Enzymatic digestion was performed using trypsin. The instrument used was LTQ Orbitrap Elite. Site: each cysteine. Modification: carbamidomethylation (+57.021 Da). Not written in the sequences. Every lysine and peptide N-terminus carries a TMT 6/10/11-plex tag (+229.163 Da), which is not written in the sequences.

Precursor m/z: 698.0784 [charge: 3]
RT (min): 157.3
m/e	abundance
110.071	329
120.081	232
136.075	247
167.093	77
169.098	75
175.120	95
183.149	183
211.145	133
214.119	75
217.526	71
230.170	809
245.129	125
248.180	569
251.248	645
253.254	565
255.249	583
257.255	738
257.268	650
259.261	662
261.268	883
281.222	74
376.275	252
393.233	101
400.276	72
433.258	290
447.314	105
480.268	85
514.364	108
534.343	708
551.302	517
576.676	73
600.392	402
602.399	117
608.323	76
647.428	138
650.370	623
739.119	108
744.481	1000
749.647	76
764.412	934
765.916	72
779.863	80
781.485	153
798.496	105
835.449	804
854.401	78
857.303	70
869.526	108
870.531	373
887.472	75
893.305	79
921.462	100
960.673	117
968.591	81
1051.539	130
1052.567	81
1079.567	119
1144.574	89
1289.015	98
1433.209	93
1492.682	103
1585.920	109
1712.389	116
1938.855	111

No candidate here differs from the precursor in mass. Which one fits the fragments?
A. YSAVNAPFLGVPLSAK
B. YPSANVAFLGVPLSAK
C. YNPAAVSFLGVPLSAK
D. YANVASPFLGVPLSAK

Final answer: A, YSAVNAPFLGVPLSAK. The b and y ion matches total 12 for A, 7 for B, 8 for C and 8 for D.

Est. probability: 99%
Assigned peaks: 744.481 (y5+) | 764.412 (b5+) | 230.170 (tag ion) | 835.449 (b6+) | 534.343 (y3+) | 650.370 (b4+) | 551.302 (b3+) | 376.275 (y1+) | 136.075 (immonium Y) | 120.081 (immonium F) | 647.428 (y4+) | 1079.567 (b8+) | 447.314 (y2+) | 393.233 (b1+) | 480.268 (b2+)